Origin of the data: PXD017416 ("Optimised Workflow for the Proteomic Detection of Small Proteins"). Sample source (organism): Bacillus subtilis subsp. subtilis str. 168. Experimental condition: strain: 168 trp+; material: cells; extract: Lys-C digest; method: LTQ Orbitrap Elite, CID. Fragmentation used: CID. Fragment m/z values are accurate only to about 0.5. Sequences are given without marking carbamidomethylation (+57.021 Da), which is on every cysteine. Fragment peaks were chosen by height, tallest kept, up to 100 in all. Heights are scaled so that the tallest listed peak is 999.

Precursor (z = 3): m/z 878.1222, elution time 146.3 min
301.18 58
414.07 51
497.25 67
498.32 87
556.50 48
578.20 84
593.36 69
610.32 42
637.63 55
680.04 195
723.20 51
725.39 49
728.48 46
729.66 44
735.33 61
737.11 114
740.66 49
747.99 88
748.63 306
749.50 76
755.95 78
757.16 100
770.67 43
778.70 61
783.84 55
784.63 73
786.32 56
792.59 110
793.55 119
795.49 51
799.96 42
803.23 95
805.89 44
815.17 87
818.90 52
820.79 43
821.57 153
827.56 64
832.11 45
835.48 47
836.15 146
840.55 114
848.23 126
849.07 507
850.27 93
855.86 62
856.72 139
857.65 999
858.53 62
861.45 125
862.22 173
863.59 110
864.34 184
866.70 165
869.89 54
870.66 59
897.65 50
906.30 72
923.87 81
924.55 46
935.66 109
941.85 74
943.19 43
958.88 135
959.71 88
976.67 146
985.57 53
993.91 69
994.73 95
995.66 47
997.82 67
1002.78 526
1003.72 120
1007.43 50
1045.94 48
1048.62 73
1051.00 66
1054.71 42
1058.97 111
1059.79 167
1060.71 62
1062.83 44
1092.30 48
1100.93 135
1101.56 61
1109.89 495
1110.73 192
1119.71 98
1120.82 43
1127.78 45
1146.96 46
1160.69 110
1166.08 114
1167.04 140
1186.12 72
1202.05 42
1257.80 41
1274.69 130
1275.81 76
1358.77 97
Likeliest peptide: VIGISDANGGLYNPDGLDIPYLLDK
Estimated confidence: 45%
Runners-up: VIGISDANGGLYNPDGIDIPYLLDK [45%]
The sequence fits with Ile and with Leu.
Neutral mass: 2631.345 Da
Fragment ions under the best match:
y6+: 748.63
y7+: 861.45
y8+: 976.67
y12+: 1358.77
y12++: 680.04
y13++: 737.11
b8+: 770.67
b9+: 827.56
b12+: 1160.69
b13+: 1274.69
b19++: 943.19
y6+ isotope: 749.50
b13+ isotope: 1275.81